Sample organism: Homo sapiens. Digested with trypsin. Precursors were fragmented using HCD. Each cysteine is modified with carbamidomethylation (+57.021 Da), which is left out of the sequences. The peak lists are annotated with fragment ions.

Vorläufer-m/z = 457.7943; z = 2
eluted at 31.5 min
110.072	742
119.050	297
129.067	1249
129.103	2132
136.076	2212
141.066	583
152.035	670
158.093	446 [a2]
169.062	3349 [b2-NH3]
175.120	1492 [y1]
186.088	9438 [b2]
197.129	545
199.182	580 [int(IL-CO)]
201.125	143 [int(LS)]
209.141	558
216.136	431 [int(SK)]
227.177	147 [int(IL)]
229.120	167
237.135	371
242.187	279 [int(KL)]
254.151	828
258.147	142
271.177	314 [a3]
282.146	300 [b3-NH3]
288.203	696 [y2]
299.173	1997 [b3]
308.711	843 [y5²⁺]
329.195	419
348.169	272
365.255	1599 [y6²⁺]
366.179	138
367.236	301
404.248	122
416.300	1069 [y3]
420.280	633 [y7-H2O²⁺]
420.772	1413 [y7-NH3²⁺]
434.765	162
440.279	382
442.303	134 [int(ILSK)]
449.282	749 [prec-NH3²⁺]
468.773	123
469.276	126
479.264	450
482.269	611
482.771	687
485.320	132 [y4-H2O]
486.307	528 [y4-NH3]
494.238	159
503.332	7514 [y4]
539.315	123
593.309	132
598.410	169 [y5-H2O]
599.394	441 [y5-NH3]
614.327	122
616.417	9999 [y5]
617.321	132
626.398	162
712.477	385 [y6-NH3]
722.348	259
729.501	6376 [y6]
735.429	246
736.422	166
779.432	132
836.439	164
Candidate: GQILSKLR
P(correct): 0.99
Elemental formula: C40H75N13O11; Monoisotopic mass: 913.5709 Da; Intensity explained: 76%; Measured neutral mass: 913.574 Da